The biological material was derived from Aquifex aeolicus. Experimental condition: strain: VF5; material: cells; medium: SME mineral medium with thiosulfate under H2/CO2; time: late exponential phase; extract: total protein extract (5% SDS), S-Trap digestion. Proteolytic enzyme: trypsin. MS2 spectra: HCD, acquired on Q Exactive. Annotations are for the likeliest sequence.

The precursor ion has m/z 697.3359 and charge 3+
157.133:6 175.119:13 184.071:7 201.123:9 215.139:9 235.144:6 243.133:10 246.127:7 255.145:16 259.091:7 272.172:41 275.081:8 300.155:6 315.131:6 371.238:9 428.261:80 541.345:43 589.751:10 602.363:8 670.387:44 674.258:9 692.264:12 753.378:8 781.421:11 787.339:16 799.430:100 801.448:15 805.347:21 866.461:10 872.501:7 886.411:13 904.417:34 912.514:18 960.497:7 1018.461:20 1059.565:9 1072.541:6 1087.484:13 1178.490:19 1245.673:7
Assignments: y1+ +R = 175.12 | y2+ +P = 272.17 | y3+ +V = 371.24 | y4+ +G = 428.26 | y5+ +L = 541.35 | y6+ +E = 670.39 | y7+ +E = 799.43 | y8+ +I = 912.51 | y9+ +C[Carbamidomethyl] = 1072.54 | b5+ = 692.26 | b6+ +L = 805.35 | b7+ +V = 904.42 | b8+ +N = 1018.46 | b9+ +C[Carbamidomethyl] = 1178.49 | b9++ = 589.75 | y2-NH3+ = 255.15 | y7-H2O+ = 781.42 | b5-H2O+ = 674.26 | b6-H2O+ = 787.34 | b7-H2O+ = 886.41 | internal-IE-CO = 215.14 | internal-IE = 243.13 | internal-EE = 259.09 | internal-NC[Carbamidomethyl] = 275.08 | internal-ELG = 300.16
Possible identities:
1. EFYHDLVNC[Carbamidomethyl]IEELGVPR (firm)
Modified residues: carbamidomethylation on C9; Formula: C93H140N24O29S; Calculated mass: 2088.9939 Da; Precursor error: -3.8 ppm; Matched intensity: 82%; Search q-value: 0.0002; From protein: Succinyl-CoA ligase alpha subunit (sucD1, O67729); Precursor neutral mass: 2088.986 Da; Specificity: one end was not made by the enzyme; Residues the ladder does not order: E1-D5